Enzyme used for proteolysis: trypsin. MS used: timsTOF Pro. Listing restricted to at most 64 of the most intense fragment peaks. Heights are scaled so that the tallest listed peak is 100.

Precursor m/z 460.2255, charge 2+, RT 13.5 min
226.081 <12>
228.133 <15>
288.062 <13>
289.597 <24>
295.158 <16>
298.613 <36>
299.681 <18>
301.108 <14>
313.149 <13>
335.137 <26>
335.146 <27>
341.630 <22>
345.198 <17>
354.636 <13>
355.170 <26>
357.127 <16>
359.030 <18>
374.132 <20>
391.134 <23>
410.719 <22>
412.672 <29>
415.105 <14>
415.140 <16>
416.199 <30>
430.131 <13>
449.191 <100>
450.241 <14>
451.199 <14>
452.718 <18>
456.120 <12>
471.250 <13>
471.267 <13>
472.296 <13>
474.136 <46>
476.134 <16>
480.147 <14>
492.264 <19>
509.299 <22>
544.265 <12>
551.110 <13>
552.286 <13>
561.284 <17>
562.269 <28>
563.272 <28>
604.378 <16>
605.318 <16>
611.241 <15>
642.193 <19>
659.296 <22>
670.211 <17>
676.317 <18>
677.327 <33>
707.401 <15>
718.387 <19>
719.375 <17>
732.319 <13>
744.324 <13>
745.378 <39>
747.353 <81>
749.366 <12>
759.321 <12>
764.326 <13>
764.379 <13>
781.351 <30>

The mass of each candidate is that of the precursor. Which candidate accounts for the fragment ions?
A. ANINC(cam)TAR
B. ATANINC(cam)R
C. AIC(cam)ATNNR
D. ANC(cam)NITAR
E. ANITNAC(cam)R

B - ATANINC(cam)R.

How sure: 99%
Interpreted peaks: y2 335.15, y7-NH3(2+) 416.20, y3 449.19, b5 471.25, y4-H2O 544.27, y4 562.27, y5-NH3 659.30, y5 676.32, y6 747.35